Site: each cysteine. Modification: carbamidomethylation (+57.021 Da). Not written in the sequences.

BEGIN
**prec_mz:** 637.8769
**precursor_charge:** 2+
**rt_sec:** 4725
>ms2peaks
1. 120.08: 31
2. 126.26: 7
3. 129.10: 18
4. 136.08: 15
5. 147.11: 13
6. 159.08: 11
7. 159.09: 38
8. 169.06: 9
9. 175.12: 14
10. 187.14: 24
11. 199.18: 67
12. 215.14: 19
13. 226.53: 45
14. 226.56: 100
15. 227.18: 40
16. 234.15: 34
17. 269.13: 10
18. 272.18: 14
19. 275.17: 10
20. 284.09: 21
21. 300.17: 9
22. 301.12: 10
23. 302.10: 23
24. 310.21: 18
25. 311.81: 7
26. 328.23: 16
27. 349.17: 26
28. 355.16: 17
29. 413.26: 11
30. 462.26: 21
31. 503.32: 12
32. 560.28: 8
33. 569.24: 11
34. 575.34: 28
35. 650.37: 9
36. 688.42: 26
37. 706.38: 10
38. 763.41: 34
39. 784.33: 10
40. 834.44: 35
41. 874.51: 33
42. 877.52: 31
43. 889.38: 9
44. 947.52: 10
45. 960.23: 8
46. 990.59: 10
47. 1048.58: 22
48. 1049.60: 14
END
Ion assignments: 147.11: y1+ | 275.17: y3+ | 706.38: y7+ | 763.41: y8+ | 834.44: y9+ | 947.52: y10+ | 1048.58: y11+ | 227.18: b2+ | 328.23: b3+ | 129.10: y1-H2O+ | 310.21: b3-H2O+ | 199.18: a2+ | 120.08: F immonium
First choice: LITLAGFGNLAGK 0.99
Molecular formula: C59H99N15O16
Theoretical neutral mass: 1273.7394 Da
Precursor error: -0.1 ppm
Explained intensity: 32%
Bonds covered: 7 of 12
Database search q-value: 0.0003
Protein match: Eukaryotic translation initiation factor 2A (FOMPIDRAFT_1024669, S8E0Q7)
Position in protein: 327-339
Order taken from the database: F7-L10, A11-G12
Likely co-fragmented peptide: EGDVWIIIDSK (2+, m/z 637.84): 234.15: y2+ | 302.10: b3+ | 349.17: y3+ | 462.26: y4+ | 575.34: y5+ | 688.42: y6+ | 874.51: y7+

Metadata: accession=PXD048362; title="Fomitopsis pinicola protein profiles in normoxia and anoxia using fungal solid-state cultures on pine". Derived from Fomitopsis pinicola. Proteins were proteolysed with trypsin. MS used: Orbitrap Exploris 480.